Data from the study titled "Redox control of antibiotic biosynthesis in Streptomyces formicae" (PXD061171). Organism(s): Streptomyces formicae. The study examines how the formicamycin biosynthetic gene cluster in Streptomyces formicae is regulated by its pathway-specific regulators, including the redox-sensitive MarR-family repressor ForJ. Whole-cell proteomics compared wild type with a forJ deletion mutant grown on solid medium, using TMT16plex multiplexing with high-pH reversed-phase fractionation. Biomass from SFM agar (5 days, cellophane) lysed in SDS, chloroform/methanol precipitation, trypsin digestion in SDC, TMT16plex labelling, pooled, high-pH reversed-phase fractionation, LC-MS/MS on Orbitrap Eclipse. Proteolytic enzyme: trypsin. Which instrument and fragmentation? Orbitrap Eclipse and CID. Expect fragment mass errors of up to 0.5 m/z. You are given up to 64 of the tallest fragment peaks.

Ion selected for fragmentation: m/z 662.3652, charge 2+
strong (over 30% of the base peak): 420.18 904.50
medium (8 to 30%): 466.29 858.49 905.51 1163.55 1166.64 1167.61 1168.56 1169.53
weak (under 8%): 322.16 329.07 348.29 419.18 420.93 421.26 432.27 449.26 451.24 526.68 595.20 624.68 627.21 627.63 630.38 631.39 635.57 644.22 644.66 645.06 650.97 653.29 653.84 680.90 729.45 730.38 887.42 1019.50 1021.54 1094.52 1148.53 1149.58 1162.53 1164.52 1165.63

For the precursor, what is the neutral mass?
Subtract 1.00728 from the m/z and multiply the result by 2: 1322.716 Da.

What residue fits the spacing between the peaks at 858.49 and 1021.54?
The step is 163.05; tyrosine (Y) has residue mass 163.06 and matches it.

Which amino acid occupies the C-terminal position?
R (arginine).

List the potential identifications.
- [TMTpro]-DPLVEYQR: 0.99

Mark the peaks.
b(1) = 420.18; y(3) = 466.29; b(3) = 630.38; b(3) M+1 = 631.39; prec-H2O^2 = 653.29; b(4) = 729.45; b(4) M+1 = 730.38; b(5) = 858.49; y(7) = 904.50; y(7) M+1 = 905.51; b(6) = 1021.54; b(7) = 1149.58

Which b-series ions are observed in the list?
b1, b3, b4, b5, b6 and b7.

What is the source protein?
Protein translocase subunit SecA (secA, A0A291Q9L4), residues 813 to 820.